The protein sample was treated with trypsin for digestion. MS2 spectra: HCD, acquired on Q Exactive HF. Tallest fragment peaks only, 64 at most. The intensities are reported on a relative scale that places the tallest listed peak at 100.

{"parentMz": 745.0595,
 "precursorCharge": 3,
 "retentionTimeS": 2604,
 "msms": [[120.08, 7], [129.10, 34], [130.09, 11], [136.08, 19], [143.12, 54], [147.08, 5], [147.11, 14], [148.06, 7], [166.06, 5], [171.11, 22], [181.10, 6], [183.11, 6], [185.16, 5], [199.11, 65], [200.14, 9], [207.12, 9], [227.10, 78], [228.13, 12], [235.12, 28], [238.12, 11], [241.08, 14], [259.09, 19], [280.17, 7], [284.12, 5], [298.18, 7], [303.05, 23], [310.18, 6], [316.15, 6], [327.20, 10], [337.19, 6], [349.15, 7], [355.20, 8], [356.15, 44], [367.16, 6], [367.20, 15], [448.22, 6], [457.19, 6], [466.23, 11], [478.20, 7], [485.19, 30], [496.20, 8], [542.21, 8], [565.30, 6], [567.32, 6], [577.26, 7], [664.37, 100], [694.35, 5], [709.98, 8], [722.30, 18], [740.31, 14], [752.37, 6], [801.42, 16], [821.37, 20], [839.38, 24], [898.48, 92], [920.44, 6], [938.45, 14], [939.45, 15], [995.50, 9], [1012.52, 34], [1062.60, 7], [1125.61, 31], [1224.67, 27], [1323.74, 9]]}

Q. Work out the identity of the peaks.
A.
y1-H2O: 129.10
y1-NH3: 130.09
imm(Y): 136.08
a2: 143.12
y2-NH3++: 147.08
y1: 147.11
b2: 171.11
int(PT-H2O): 181.10
int(PT): 199.11
int(LN-CO): 200.14
int(PH-CO): 207.12
int(PE): 227.10
int(LN): 228.13
int(PH): 235.12
int(EE-H2O): 241.08
int(EE): 259.09
int(PTV-H2O): 280.17
int(EGP): 284.12
int(PTV): 298.18
y2: 310.18
int(VLN): 327.20
int(GPTV): 355.20
int(PEE): 356.15
y3: 367.20
int(PEEE): 485.19
int(PEEEG): 542.21
y5: 567.32
y6: 664.37
y7: 801.42
y8: 898.48
y9-NH3: 995.50
y9: 1012.52
y10: 1125.61
y11: 1224.67
y12: 1323.74

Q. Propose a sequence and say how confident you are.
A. AVPEEEGPTVVLNPHPSLGYK
Match probability: 0.99

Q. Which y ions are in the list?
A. y1, y2, y3, y5, y6, y7, y8, y9, y10, y11 and y12.

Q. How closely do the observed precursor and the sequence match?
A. Since the calculated m/z is 745.0548, the error works out to +6.3 ppm.

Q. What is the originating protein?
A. Chromogranin-A (CHGA, P10645), residues 243 to 263.